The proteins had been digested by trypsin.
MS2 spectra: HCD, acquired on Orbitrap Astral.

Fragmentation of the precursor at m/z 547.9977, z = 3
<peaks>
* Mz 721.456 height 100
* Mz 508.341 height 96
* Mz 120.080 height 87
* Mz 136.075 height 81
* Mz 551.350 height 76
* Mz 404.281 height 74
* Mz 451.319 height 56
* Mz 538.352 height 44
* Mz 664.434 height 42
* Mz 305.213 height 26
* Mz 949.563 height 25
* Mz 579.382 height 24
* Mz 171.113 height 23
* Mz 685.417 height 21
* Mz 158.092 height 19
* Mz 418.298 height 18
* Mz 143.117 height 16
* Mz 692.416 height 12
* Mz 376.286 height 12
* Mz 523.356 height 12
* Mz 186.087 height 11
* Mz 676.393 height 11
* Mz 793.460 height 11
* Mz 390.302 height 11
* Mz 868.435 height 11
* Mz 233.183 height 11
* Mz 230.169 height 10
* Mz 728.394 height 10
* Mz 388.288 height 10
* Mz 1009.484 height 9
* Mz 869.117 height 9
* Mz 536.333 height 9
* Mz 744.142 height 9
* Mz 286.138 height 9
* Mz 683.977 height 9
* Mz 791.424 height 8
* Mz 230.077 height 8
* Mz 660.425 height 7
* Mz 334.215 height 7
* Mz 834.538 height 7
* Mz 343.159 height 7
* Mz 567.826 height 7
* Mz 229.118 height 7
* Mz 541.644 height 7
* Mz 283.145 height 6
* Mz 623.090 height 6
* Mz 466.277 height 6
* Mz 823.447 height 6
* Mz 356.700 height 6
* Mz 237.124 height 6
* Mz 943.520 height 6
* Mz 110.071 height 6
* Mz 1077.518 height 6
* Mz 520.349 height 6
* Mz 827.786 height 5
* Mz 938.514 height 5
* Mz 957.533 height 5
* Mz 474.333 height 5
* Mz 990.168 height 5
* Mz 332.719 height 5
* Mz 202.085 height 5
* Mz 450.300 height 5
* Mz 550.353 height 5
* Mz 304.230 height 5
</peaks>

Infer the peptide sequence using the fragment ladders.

Given a precursor m/z of 547.9977 and a charge of 3+, the neutral mass equals 1640.971 Da.

From the C-terminus, the y series, with water plus one proton (19.018) as its origin:
y1 451.319: +432.301 = K(+304.21)
y2 508.341: +57.022 = G
y3 579.382: +71.041 = A
From the last y ion to the whole peptide (MH+): 1062.60 = a gap (residues unknown)

Reading from the N-terminal end, the b series starts at a proton (1.007):
b1 404.281: +403.274 = V with the terminal +304.21
b2 551.350: +147.069 = F
b3 664.434: +113.084 = L/I
b4 721.456: +57.022 = G
b5 834.538: +113.082 = L/I
b6 949.563: +115.025 = D

Between the cleavages of b 949.563 and y 579.382, by the precursor mass: 114.04 = N

The matching sequence is [+304.2071]-VFLGLDNAGK[+304.2071], which has a calculated mass of 1640.975 Da. The ladders do not distinguish L from I.

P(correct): 0.99
Peaks accounted for:
120.080,imm. F
143.117,internal-LG-28
158.092,internal-NA-28
171.113,internal-LG
186.087,internal-NA
229.118,internal-LD
230.077,internal-DN
286.138,internal-GLD
305.213,whole tag
343.159,internal-LDN
376.286,a1
404.281,b1
451.319,y1
508.341,y2
523.356,a2
551.350,b2
579.382,y3
664.434,b3
676.393,y4-17
721.456,b4
791.424,y5-17
834.538,b5
949.563,b6